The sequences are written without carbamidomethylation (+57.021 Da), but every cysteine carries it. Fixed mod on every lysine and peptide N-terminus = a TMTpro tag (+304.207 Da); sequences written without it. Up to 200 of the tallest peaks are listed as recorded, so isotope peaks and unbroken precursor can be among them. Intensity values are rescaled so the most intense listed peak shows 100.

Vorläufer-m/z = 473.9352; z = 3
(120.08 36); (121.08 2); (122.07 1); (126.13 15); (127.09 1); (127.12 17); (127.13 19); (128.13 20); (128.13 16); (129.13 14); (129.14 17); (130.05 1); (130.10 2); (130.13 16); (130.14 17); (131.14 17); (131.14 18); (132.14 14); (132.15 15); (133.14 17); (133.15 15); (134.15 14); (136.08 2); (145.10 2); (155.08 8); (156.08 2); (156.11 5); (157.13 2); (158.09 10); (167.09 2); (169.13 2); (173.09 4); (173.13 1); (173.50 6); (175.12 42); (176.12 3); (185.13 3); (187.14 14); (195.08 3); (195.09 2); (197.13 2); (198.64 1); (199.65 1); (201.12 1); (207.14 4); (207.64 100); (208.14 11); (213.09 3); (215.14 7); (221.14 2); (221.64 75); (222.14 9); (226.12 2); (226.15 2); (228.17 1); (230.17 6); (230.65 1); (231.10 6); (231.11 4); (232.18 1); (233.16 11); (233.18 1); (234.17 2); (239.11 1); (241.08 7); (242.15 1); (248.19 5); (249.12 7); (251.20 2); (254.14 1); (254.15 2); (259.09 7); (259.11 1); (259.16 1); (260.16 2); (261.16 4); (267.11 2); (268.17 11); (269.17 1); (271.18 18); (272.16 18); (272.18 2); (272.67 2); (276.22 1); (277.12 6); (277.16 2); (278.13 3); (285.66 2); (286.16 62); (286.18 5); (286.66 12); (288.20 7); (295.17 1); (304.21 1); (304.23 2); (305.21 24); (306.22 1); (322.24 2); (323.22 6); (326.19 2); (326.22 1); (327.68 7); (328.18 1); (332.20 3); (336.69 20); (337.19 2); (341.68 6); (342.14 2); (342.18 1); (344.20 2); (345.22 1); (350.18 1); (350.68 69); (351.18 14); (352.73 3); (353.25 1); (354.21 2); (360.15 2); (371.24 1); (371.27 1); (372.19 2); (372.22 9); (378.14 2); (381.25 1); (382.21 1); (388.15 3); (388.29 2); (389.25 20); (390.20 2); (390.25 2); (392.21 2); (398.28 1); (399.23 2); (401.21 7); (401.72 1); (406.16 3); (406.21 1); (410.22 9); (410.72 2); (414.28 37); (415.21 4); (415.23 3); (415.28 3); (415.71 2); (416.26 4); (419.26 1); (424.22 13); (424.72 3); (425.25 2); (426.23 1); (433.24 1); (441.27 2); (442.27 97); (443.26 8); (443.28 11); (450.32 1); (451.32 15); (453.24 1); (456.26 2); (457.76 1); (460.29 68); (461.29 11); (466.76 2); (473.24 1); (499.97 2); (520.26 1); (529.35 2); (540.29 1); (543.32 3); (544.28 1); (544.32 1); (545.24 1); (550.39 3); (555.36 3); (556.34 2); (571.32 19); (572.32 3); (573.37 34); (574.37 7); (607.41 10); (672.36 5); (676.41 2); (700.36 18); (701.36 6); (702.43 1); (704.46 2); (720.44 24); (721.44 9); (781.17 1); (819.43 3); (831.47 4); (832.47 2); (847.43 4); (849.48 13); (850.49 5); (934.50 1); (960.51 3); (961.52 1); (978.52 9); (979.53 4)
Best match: HEEFIATIR
Reliability: 0.99
Molecular formula: C58[13C]7H103N15[15N]2O18
Calculated mass: 1418.7843 Da
Precursor mass error: -0.3 ppm
Bonds covered: 8 of 8
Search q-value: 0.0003
From protein: Zinc finger C2HC domain-containing protein 1A (Zc2hc1a, A0A8I6AU51)
Residues: 146-154
Species: Rattus norvegicus
Observed mass: 1418.784 Da
Stretches of unproven order: none
Ion assignments: 175.12: y1; 288.20: y2; 389.25: y3; 460.29: y4; 230.65: y4²⁺; 573.37: y5; 720.44: y6; 849.48: y7; 978.52: y8; 442.27: b1; 221.64: b1²⁺; 571.32: b2; 286.16: b2²⁺; 700.36: b3; 350.68: b3²⁺; 847.43: b4; 424.22: b4²⁺; 960.51: b5; 158.09: y1-NH3; 271.18: y2-NH3; 371.24: y3-H2O; 372.22: y3-NH3; 443.26: y4-NH3; 555.36: y5-H2O; 556.34: y5-NH3; 702.43: y6-H2O; 831.47: y7-H2O; 277.16: b2-H2O²⁺; 341.68: b3-H2O²⁺; 415.21: b4-H2O²⁺; 414.28: a1; 543.32: a2; 672.36: a3; 819.43: a4; 145.10: internal AT-CO; 155.08: internal AT-H2O; 157.13: internal IA-CO; 173.09: internal AT; 185.13: internal IA; 187.14: internal TI-CO; 197.13: internal TI-H2O; 215.14: internal TI; 231.10: internal EE-CO; 233.16: internal FI-CO; 241.08: internal EE-H2O; 249.12: internal EF-CO; 259.09: internal EE; 259.11: internal EF-H2O; 261.16: internal FI; 268.17: internal IAT-H2O; 277.12: internal EF; 286.18: internal IAT; 332.20: internal FIA; 372.19: internal EFI-H2O; 388.15: internal EEF-H2O; 390.20: internal EFI; 406.16: internal EEF; 433.24: internal FIAT; 120.08: immonium F; 305.21: whole tag; 126.13: reporter ion; 127.12: reporter ion; 127.13: reporter ion; 128.13: reporter ion; 128.13: reporter ion; 129.13: reporter ion; 129.14: reporter ion; 130.13: reporter ion; 130.14: reporter ion; 131.14: reporter ion; 131.14: reporter ion; 132.14: reporter ion; 132.15: reporter ion; 133.14: reporter ion; 133.15: reporter ion; 134.15: reporter ion; 121.08: immonium F iso1; 176.12: y1 iso1; 222.14: b1²⁺ iso1; 234.17: internal FI-CO iso1; 269.17: internal IAT-H2O iso1; 272.18: y2-NH3 iso1; 286.66: b2²⁺ iso1; 306.22: whole tag iso1; 342.18: b3-H2O²⁺ iso1; 351.18: b3²⁺ iso1; 390.25: y3 iso1; 415.28: a1 iso1; 415.71: b4-H2O²⁺ iso1; 424.72: b4²⁺ iso1; 443.28: b1 iso1; 461.29: y4 iso1; 544.32: a2 iso1; 572.32: b2 iso1; 574.37: y5 iso1; 701.36: b3 iso1; 721.44: y6 iso1; 832.47: y7-H2O iso1; 850.49: y7 iso1; 961.52: b5 iso1; 979.53: y8 iso1

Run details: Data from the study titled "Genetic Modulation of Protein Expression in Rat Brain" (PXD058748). Biological source: Rattus norvegicus. Conditions of this sample: material: whole brain. For digestion, trypsin was used. Instrument = Orbitrap Fusion; fragmentation = HCD.